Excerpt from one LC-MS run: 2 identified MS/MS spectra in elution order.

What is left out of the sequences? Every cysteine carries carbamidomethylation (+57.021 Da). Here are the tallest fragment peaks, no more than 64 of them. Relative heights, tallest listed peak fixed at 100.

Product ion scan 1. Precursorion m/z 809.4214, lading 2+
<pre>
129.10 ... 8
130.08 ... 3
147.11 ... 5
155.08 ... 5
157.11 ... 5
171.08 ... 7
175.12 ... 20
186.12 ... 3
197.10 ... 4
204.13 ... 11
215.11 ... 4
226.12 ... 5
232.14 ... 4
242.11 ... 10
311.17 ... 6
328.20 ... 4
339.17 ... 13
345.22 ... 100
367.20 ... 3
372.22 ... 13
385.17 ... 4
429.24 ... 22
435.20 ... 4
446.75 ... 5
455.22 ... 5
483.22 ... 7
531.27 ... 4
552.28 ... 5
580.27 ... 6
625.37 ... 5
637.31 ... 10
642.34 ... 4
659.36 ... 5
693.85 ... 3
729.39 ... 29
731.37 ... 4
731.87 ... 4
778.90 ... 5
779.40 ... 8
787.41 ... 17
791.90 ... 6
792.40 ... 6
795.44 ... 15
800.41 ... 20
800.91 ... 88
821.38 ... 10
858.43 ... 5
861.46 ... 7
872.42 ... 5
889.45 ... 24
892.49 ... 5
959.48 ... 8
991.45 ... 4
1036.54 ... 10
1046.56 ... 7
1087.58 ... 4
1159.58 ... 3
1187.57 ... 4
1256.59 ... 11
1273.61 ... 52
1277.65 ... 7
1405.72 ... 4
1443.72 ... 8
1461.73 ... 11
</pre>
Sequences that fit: {"RGGPYKTEPATDLGR": 0.99}
Protein: Lanosterol synthase (LSS, P48449)
Position in protein: 10-24
Taxon: Homo sapiens
Measured neutral mass: 1616.828 Da
Residues whose order the peaks leave open: G2-Y5, P9-D12
Assignments:
| m/z | ion |
|---|---|
| 155.08 | internal GP |
| 157.11 | y1-H2O |
| 175.12 | y1 |
| 197.10 | b2-NH3 |
| 215.11 | y2-NH3 |
| 232.14 | y2 |
| 328.20 | y3-NH3 |
| 345.22 | y3 |
| 385.17 | internal PATD |
| 531.27 | b5 |
| 637.31 | b12^2 |
| 642.34 | b6-NH3 |
| 659.36 | b6 |
| 693.85 | b13^2 |
| 729.39 | y7 |
| 731.37 | y14^2 |
| 731.87 | y14^2 13C |
| 800.41 | parent-H2O^2 |
| 800.91 | parent-NH3^2 |
| 858.43 | y8 |
| 861.46 | a8 |
| 872.42 | b8-NH3 |
| 889.45 | b8 |
| 959.48 | y9 |
| 1087.58 | y10 |
| 1256.59 | b12-NH3 |
| 1273.61 | b12 |
| 1443.72 | b14 |
| 1461.73 | y14 |

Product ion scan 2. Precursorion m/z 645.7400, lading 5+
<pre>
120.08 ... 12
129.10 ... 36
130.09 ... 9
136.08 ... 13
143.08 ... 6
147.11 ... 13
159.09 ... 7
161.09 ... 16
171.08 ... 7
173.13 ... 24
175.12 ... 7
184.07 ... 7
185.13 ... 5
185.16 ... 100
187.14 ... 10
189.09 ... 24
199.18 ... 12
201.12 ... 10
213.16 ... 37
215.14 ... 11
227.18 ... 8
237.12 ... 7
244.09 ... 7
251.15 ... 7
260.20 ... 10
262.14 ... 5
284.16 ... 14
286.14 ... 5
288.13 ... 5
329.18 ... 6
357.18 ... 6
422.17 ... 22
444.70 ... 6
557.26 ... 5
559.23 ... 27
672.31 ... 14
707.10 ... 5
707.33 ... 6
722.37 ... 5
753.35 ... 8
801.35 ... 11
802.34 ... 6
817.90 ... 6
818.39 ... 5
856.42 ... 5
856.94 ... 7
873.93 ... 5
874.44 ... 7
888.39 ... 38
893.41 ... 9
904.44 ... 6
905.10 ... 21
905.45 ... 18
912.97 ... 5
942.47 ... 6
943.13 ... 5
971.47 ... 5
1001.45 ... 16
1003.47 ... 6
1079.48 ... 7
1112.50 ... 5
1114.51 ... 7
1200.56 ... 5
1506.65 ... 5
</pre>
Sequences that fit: {"VLTSLGDAIKHLDDLKGTFAQLSELHCDK": 0.90}
Protein: Hemoglobin subunit gamma-2 (HBG2, P69892)
Position in protein: 68-96
Taxon: Homo sapiens
Measured neutral mass: 3223.664 Da
Residues whose order the peaks leave open: V1-L2, T3-L5, G6-K16, G17-F19, A20-L22
Assignments:
| m/z | ion |
|---|---|
| 120.08 | immonium F |
| 129.10 | y1-H2O |
| 130.09 | y1-NH3 |
| 147.11 | y1 |
| 161.09 | internal TS-CO |
| 171.08 | internal TS-H2O |
| 173.13 | internal SL-CO |
| 185.13 | internal AI |
| 185.16 | a2 |
| 187.14 | internal LT-CO |
| 189.09 | internal TS |
| 201.12 | internal SL |
| 213.16 | b2 |
| 215.14 | internal LT |
| 244.09 | internal GDA |
| 251.15 | internal HL |
| 262.14 | y2 |
| 286.14 | internal LGD |
| 329.18 | internal QLS |
| 357.18 | internal LGDA |
| 422.17 | y3 |
| 444.70 | y7^2 |
| 559.23 | y4 |
| 672.31 | y5 |
| 753.35 | y13^2 |
| 801.35 | y6 |
| 888.39 | y7 |
| 904.44 | y24^3 |
| 1112.50 | y9-NH3 |
| 1200.56 | y10 |

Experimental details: The material is from Homo sapiens. Cleavage enzyme: trypsin. Fragmentation | HCD.